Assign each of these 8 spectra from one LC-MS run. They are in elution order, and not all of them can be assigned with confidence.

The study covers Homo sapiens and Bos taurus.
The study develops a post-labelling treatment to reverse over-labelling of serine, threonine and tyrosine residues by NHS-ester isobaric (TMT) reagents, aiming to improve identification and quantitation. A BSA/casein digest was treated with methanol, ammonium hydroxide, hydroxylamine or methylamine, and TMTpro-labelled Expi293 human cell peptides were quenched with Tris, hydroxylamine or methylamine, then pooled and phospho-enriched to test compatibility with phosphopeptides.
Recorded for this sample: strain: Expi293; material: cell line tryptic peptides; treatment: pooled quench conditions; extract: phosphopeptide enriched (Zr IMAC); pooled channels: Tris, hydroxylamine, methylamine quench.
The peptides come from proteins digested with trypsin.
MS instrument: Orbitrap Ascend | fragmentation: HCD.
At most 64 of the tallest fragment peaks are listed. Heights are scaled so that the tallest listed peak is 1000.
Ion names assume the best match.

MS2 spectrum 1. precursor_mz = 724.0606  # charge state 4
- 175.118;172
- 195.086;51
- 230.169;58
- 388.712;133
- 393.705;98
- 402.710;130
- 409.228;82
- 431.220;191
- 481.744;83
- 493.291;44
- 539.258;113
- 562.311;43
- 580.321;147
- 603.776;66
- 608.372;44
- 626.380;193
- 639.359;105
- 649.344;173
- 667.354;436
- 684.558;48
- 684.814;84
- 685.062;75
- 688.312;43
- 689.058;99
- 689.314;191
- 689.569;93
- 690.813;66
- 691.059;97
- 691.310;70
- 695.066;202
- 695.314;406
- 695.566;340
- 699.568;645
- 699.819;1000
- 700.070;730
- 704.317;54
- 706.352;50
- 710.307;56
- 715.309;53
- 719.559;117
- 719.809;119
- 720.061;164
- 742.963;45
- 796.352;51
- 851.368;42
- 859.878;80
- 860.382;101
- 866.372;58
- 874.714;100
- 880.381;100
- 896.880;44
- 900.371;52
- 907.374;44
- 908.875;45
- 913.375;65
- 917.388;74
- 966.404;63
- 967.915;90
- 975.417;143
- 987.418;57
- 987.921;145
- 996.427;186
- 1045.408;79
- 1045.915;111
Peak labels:
m/z 699.819: precursor-H3PO4^4+ isotope
m/z 700.070: precursor-H3PO4^4+ 2nd isotope
m/z 699.568: precursor-H3PO4^4+
m/z 667.354: b(4)
m/z 431.220: b(6)^2+
m/z 996.427: y(17)-H3PO4^2+
m/z 649.344: b(4)-H2O
m/z 175.118: y(1)
m/z 720.061: precursor-NH3^4+ isotope
m/z 580.321: b(3)
m/z 402.710: b(5)^2+
m/z 719.809: precursor-NH3^4+
m/z 719.559: precursor-H2O^4+
m/z 539.258: b(8)^2+
m/z 1045.915: y(17)^2+ isotope
m/z 639.359: a(4)
m/z 860.382: y(14)-H3PO4^2+ isotope
m/z 393.705: b(5)-H2O^2+
m/z 967.915: y(16)-H3PO4^2+
m/z 481.744: b(7)^2+
m/z 409.228: y(3)
m/z 859.878: y(14)-H3PO4^2+
m/z 1045.408: y(17)^2+
m/z 917.388: y(15)-H3PO4^2+
m/z 603.776: b(9)^2+
m/z 715.309: y(5)-NH3
m/z 908.875: y(14)^2+
m/z 742.963: y(18)^3+
m/z 493.291: b(2)
m/z 562.311: b(3)-H2O
Leading candidate: [+304.2071]-STSSHGTDEMESSSYRDRS[+79.9663]PHR
Confidence: 0.55
Also possible: [+304.2071]-STSSHGTDEMES[+79.9663]SSYRDRSPHR, probability 0.10; [+304.2071]-STSSHGTDEMESSS[+79.9663]YRDRSPHR, probability 0.10; [+304.2071]-STSSHGTDEMESS[+79.9663]SYRDRSPHR, probability 0.10
The peaks do not settle the modification site.
Measured neutral mass: 2892.213 Da

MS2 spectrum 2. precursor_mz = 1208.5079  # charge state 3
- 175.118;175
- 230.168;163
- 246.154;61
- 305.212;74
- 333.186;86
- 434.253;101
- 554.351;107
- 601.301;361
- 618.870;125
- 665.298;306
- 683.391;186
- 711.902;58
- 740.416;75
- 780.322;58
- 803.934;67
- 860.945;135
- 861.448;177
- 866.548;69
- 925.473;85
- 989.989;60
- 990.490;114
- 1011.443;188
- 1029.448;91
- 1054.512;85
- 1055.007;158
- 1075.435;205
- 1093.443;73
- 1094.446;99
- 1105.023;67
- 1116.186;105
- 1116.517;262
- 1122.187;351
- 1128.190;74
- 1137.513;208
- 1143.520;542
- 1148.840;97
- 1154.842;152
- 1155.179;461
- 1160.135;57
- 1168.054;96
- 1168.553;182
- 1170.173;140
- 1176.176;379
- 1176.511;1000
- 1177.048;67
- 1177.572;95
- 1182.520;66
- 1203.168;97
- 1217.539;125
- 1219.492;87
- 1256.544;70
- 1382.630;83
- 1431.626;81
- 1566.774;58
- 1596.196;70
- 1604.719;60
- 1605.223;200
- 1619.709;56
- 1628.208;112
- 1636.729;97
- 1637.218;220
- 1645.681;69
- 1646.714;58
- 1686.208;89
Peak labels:
m/z 601.301: y(6)-CH4SO
m/z 665.298: y(6)
m/z 1075.435: y(10)-H2O
m/z 683.391: b(6)^2+
m/z 861.448: b(11)-H3PO4^2+ isotope
m/z 175.118: y(1)
m/z 1055.007: b(14)-H3PO4^2+ isotope
m/z 860.945: b(11)-H3PO4^2+
m/z 618.870: b(5)^2+
m/z 990.490: b(13)-H3PO4^2+ isotope
m/z 554.351: b(4)^2+
m/z 434.253: b(1)
m/z 1094.446: y(10) isotope
m/z 1029.448: y(10)-CH4SO
m/z 1219.492: y(12)-H3PO4
m/z 333.186: y(3)
m/z 1054.512: b(14)-H3PO4^2+
m/z 925.473: b(12)-H3PO4^2+
m/z 740.416: b(8)^2+
m/z 305.212: intact tag
m/z 1093.443: y(10)
m/z 866.548: b(2)
m/z 1105.023: b(15)-H3PO4^2+
m/z 1182.520: b(16)^2+
m/z 246.154: y(2)
m/z 989.989: b(13)-H3PO4^2+
m/z 711.902: b(7)^2+
m/z 780.322: y(7)
Leading candidate: [+304.2071]-EK[+304.2071]LQEEGGGS[+79.9663]DEEETGS[+79.9663]PSEDGM[+15.9949]QSAR
Confidence: 0.80
Also possible: [+304.2071]-EK[+304.2071]LQEEGGGS[+79.9663]DEEETGSPS[+79.9663]EDGM[+15.9949]QSAR, probability 0.20
The peaks do not settle the modification site.
Measured neutral mass: 3622.502 Da

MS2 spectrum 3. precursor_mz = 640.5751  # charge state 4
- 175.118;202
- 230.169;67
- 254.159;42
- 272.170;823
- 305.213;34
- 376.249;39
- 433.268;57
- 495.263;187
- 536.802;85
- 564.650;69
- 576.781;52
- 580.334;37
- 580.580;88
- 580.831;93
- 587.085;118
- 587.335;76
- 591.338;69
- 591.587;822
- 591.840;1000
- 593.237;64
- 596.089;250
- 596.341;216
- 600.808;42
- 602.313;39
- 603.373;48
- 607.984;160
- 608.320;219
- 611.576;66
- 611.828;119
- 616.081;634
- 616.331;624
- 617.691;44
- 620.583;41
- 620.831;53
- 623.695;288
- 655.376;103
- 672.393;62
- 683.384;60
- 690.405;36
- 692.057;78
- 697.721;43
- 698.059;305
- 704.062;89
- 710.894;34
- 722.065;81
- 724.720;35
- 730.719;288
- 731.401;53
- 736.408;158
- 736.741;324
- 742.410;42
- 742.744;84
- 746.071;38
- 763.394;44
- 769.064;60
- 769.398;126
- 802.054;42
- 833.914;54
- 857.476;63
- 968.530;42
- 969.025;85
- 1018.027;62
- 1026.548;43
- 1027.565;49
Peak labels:
m/z 272.170: y(2)
m/z 616.081: precursor-H3PO4^4+
m/z 616.331: precursor-H3PO4^4+ isotope
m/z 175.118: y(1)
m/z 495.263: y(5)-H3PO4
m/z 536.802: b(8)^2+
m/z 593.237: y(5)
m/z 672.393: b(5)-H2O
m/z 433.268: b(2)
m/z 603.373: b(4)
m/z 254.159: y(2)-H2O
m/z 376.249: b(1)
m/z 690.405: b(5)
m/z 305.213: intact tag
Leading candidate: [+304.2071]-AGLGSPERPPK[+304.2071]TS[+79.9663]PGS[+79.9663]PR
Confidence: 0.50
Also possible: [+304.2071]-AGLGS[+79.9663]PERPPK[+304.2071]TSPGS[+79.9663]PR, probability 0.30; [+304.2071]-AGLGSPERPPK[+304.2071]T[+79.9663]SPGS[+79.9663]PR, probability 0.05
The peaks do not settle the modification site.
Measured neutral mass: 2558.271 Da

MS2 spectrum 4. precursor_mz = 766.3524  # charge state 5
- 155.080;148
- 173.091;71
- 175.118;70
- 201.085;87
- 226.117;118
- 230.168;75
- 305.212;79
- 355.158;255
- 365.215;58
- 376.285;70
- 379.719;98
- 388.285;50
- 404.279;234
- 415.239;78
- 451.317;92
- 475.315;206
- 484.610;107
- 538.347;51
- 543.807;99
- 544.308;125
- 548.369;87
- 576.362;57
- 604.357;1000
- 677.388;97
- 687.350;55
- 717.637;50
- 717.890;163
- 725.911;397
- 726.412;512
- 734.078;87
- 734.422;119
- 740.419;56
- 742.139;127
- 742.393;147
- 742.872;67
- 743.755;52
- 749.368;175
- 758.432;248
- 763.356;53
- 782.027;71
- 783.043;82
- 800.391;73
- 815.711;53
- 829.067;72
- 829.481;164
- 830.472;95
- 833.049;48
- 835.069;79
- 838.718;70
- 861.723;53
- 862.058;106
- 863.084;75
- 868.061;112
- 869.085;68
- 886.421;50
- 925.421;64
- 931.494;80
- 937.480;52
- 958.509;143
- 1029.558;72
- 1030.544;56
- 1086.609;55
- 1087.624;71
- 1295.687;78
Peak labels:
m/z 604.357: b(3)
m/z 726.412: y(10)^2+ isotope
m/z 725.911: y(10)^2+
m/z 355.158: internal-AEPG
m/z 758.432: b(5)
m/z 404.279: b(1)
m/z 475.315: b(2)
m/z 958.509: b(7)
m/z 544.308: y(6)^2+ isotope
m/z 226.117: internal-PGA
m/z 543.807: y(6)^2+
m/z 677.388: y(9)^2+
m/z 305.212: intact tag
m/z 376.285: a(1)
m/z 175.118: y(1)
m/z 365.215: internal-PPAV
m/z 576.362: a(3)
m/z 740.419: b(5)-H2O
m/z 1086.609: y(6)
Leading candidate: [+304.2071]-VAEPGAEATS[+79.9663]S[+79.9663]TGEESGSEHPPAVPMHNK[+304.2071]R
Confidence: 0.10
Also possible: [+304.2071]-VAEPGAEATS[+79.9663]STGEESGS[+79.9663]EHPPAVPMHNK[+304.2071]R, probability 0.10; [+304.2071]-VAEPGAEATS[+79.9663]STGEES[+79.9663]GSEHPPAVPMHNK[+304.2071]R, probability 0.10; [+304.2071]-VAEPGAEATSSTGEES[+79.9663]GS[+79.9663]EHPPAVPMHNK[+304.2071]R, probability 0.10
The peaks do not settle the modification site.
Measured neutral mass: 3826.726 Da

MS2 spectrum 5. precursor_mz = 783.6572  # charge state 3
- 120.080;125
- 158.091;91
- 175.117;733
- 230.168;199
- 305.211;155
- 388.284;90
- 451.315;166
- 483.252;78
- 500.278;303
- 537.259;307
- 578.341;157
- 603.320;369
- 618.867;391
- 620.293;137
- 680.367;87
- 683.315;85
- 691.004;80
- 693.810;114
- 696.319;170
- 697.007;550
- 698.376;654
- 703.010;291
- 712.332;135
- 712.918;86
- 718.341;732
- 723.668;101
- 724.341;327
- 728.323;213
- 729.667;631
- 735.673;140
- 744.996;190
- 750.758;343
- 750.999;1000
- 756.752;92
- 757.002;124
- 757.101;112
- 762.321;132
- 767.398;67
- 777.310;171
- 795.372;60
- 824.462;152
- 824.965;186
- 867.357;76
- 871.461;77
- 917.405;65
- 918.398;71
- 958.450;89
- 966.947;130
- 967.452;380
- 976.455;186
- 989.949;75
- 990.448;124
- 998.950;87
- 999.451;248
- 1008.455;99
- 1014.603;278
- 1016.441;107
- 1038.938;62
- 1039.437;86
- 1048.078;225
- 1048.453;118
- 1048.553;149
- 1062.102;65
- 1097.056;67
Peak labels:
m/z 750.999: precursor-H3PO4^3+
m/z 175.117: y(1)
m/z 698.376: y(6)
m/z 537.259: b(6)^2+
m/z 500.278: y(4)
m/z 777.310: b(10)-H3PO4^2+
m/z 305.211: intact tag
m/z 620.293: b(8)-H3PO4^2+
m/z 762.321: precursor-CH4SO^3+
m/z 120.080: Imm-F
m/z 693.810: b(9)-H3PO4^2+
m/z 158.091: y(1)-NH3
m/z 680.367: y(6)-H2O
m/z 1039.437: b(15)-H3PO4^2+ isotope
m/z 683.315: b(3)
m/z 483.252: y(4)-NH3
m/z 767.398: y(7)-H3PO4
m/z 917.405: b(5)
m/z 1038.938: b(15)-H3PO4^2+
Leading candidate: [+304.2071]-MSC[+57.0215]FSRPS[+79.9663]M[+15.9949]S[+79.9663]PTPLDR
Confidence: 0.98
Also possible: -
Modifications: a TMTpro tag on the N-terminus, carbamidomethylation on C3, phosphorylation on S8, oxidation on M9 and phosphorylation on S10
Formula: C85[13C]7H152N24[15N]2O35P2S3
Matched intensity: 34%
Measured neutral mass: 2347.950 Da
Residues the ladder does not order: M1-C3, F4-S5, P7-S10, P11-T12, P13-D15

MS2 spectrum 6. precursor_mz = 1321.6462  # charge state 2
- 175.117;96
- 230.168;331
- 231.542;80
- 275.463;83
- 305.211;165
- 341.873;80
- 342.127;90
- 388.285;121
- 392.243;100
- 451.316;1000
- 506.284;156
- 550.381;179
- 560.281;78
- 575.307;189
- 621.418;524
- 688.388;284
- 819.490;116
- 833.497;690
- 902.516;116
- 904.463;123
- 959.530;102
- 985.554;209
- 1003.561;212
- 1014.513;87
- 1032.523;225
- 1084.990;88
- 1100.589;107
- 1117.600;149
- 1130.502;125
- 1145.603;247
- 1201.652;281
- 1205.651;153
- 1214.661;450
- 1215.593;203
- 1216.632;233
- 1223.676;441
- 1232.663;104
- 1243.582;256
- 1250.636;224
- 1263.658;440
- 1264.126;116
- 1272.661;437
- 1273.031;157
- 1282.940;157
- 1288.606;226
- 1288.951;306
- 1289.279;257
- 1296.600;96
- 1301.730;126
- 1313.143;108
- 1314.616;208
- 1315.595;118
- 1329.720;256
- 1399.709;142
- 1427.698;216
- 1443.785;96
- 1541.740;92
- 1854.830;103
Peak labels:
m/z 451.316: y(1)
m/z 833.497: y(5)
m/z 621.418: y(3)
m/z 1272.661: precursor-H3PO4^2+
m/z 688.388: b(4)-H3PO4
m/z 1329.720: b(10)-H3PO4
m/z 1243.582: b(8)
m/z 1145.603: b(8)-H3PO4
m/z 1216.632: b(9)-H3PO4
m/z 1032.523: b(7)-H3PO4
m/z 1427.698: b(10)
m/z 1003.561: y(7)-H3PO4
m/z 1314.616: b(9)
m/z 1215.593: y(8)
m/z 575.307: b(3)-H3PO4
m/z 550.381: y(2)
m/z 305.211: intact tag
m/z 506.284: b(2)
m/z 1117.600: y(8)-H3PO4
m/z 1399.709: y(10)
m/z 1301.730: y(10)-H3PO4
m/z 1130.502: b(7)
m/z 904.463: b(6)-H3PO4
m/z 902.516: y(6)-H3PO4
m/z 392.243: b(1)
m/z 1296.600: b(9)-H2O
m/z 1541.740: b(11)
Leading candidate: [+304.2071]-SNS[+79.9663]LSEQLAINTS[+79.9663]PDAVK[+304.2071]
Confidence: 0.85
Also possible: [+304.2071]-SNSLS[+79.9663]EQLAINTS[+79.9663]PDAVK[+304.2071], probability 0.10
The peaks do not settle the modification site.
Modifications: a TMTpro tag on the N-terminus, phosphorylation on S3, phosphorylation on S13 and a TMTpro tag on K18
Formula: C94[13C]14H184N24[15N]4O43P2
Matched intensity: 56%
Measured neutral mass: 2641.278 Da
Residues the ladder does not order: S3-Q7, T12-S13, P14-D15

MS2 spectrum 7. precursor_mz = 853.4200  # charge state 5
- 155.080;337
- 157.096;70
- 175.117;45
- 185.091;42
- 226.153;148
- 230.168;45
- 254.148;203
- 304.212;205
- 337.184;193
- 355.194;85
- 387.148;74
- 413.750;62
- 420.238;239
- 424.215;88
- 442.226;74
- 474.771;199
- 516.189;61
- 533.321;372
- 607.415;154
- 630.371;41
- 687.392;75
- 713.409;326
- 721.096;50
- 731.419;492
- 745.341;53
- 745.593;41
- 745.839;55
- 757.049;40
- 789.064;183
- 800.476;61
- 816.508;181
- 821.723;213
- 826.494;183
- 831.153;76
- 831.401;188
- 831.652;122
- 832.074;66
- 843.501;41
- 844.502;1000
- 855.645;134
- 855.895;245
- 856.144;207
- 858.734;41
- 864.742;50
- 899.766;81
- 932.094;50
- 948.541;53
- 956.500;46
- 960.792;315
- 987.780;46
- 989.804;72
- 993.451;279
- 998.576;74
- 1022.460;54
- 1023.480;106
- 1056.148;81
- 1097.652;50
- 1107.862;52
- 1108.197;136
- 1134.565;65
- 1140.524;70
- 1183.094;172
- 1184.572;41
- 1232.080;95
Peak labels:
m/z 844.502: b(5)
m/z 731.419: b(4)
m/z 533.321: b(2)
m/z 155.080: internal-PG
m/z 713.409: b(4)-H2O
m/z 993.451: y(23)^3+
m/z 420.238: b(1)
m/z 821.723: y(18)^3+
m/z 304.212: y(2)^2+
m/z 254.148: internal-PGV
m/z 474.771: y(5)^2+
m/z 826.494: b(5)-H2O
m/z 816.508: a(5)
m/z 1183.094: y(18)-H3PO4^2+
m/z 607.415: y(2)
m/z 1232.080: y(18)^2+
m/z 355.194: internal-PGVT
m/z 1056.148: y(25)^3+
m/z 998.576: b(7)
m/z 387.148: internal-PSSD
m/z 442.226: internal-PGVTS
m/z 1140.524: y(28)^3+
m/z 157.096: internal-GV
m/z 1134.565: y(17)-H3PO4^2+
m/z 516.189: internal-PSSDE
m/z 1022.460: y(24)^3+
m/z 948.541: y(5)
m/z 1097.652: b(8)
m/z 932.094: y(21)^3+
m/z 864.742: y(19)^3+
m/z 175.117: y(1)
m/z 185.091: internal-SP
m/z 630.371: b(3)
Leading candidate: [+304.2071]-DLPTIPGVTSPSSDEPPMEASQSHLRNS[+79.9663]PEDK[+304.2071]R
Confidence: 0.65
Also possible: [+304.2071]-DLPTIPGVTSPSSDEPPMEASQS[+79.9663]HLRNSPEDK[+304.2071]R, probability 0.15; [+304.2071]-DLPTIPGVTSPSSDEPPMEAS[+79.9663]QSHLRNSPEDK[+304.2071]R, probability 0.15
The peaks do not settle the modification site.
Measured neutral mass: 4262.064 Da

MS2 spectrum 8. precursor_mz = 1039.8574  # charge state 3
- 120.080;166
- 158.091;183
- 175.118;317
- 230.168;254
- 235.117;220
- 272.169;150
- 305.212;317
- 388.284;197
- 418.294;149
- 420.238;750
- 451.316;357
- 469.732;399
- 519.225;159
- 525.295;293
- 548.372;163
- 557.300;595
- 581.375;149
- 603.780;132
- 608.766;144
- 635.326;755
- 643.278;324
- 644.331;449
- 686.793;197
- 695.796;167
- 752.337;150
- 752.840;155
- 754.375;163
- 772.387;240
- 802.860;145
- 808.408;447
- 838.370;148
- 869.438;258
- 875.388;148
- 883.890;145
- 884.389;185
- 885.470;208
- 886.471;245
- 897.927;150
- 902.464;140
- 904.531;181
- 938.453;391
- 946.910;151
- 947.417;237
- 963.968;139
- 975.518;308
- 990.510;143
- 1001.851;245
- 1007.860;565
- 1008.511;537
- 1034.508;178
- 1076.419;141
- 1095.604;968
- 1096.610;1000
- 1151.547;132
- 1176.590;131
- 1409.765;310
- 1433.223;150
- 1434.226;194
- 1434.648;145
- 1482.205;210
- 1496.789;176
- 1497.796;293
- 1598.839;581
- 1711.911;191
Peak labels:
m/z 1096.610: y(10) isotope
m/z 1095.604: y(10)
m/z 557.300: y(5)
m/z 644.331: y(6)
m/z 175.118: y(1)
m/z 305.212: intact tag
m/z 1409.765: y(14)
m/z 1497.796: y(15) isotope
m/z 772.387: y(7)
m/z 947.417: b(16)-NH3^2+ isotope
m/z 885.470: y(8)
m/z 158.091: y(1)-NH3
m/z 1496.789: y(15)
m/z 695.796: b(10)-NH3^2+
m/z 754.375: y(7)-H2O
m/z 752.840: b(11)-NH3^2+ isotope
m/z 946.910: b(16)-NH3^2+
m/z 752.337: b(11)-NH3^2+
m/z 802.860: b(12)-NH3^2+
m/z 608.766: b(8)-NH3^2+
Leading candidate: [+304.2071]-NSQPHS[+79.9663]PTSSLTSGGSLPLLQSPPSTR
Confidence: 0.45
Also possible: [+304.2071]-NS[+79.9663]QPHSPTSSLTSGGSLPLLQSPPSTR, probability 0.20; [+304.2071]-NSQPHSPTS[+79.9663]SLTSGGSLPLLQSPPSTR, probability 0.05; [+304.2071]-NSQPHSPTSS[+79.9663]LTSGGSLPLLQSPPSTR, probability 0.05
The peaks do not settle the modification site.
Measured neutral mass: 3116.550 Da